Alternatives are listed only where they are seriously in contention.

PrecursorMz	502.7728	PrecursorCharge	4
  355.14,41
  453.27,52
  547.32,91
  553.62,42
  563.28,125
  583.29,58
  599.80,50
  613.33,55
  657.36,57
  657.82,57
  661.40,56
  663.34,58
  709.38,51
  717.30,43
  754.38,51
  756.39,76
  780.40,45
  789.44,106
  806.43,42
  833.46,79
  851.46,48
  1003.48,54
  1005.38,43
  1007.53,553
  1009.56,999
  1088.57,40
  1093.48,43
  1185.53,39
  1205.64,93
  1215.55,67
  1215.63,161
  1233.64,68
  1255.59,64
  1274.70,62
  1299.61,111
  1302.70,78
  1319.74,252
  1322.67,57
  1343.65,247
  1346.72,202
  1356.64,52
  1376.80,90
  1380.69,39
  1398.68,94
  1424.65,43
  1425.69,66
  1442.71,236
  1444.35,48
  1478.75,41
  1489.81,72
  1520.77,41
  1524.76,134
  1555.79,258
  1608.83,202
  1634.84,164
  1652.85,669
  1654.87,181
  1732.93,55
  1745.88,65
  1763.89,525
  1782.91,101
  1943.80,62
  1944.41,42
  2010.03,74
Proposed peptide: unassigned
Neutral mass: 2007.062 Da

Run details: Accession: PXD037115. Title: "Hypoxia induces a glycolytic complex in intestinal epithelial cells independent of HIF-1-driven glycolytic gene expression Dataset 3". Species sampled: Homo sapiens. The study asks how hypoxia promotes glycolysis beyond HIF-1-driven transcription of glycolytic enzymes. Rate-limiting glycolytic enzymes were immunoprecipitated from Caco-2 intestinal epithelial cells kept in normoxia or hypoxia (1% O2), and their interactomes were analysed by mass spectrometry. Digested with trypsin. Note that the instrument was Q Exactive. Processing: isotope clusters collapsed and converted to charge 1; other peaks left as measured.